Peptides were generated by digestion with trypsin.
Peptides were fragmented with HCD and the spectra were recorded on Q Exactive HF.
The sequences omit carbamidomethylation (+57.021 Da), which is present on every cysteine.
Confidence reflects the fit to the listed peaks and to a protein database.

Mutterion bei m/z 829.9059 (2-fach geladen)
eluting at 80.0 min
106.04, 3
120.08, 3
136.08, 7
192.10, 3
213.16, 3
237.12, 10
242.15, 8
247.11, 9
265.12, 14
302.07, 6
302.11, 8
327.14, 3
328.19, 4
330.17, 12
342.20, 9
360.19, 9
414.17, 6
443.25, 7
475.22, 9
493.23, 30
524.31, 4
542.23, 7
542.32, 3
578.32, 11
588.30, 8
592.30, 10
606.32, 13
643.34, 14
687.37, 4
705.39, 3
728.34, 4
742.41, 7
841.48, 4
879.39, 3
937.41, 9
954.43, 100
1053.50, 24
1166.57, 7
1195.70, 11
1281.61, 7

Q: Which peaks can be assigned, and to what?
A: 327.14 [y3+ +HNG] | 414.17 [y4+ +S] | 542.23 [y5+ +Q] | 728.34 [y7+ +SV] | 954.43 [y9+ +PE] | 1053.50 [y10+ +V] | 1166.57 [y11+ +I] | 1281.61 [y12+ +D] | 265.12 [b2+ +YT] | 493.23 [b4+ +LD] | 606.32 [b5+ +I] | 705.39 [b6+ +V] | 937.41 [y9-NH3+] | 247.11 [b2-H2O+] | 360.19 [b3-H2O+] | 475.22 [b4-H2O+] | 588.30 [b5-H2O+] | 687.37 [b6-H2O+] | 237.12 [a2+] | 578.32 [a5+] | 213.16 [int(IV)] | 328.19 [int(DIV)] | 330.17 [int(TLD)] | 342.20 [int(LDI)] | 443.25 [int(TLDI)] | 136.08 [immonium Y]

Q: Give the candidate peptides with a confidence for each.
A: YTLDIVPESVQSHNG (0.99)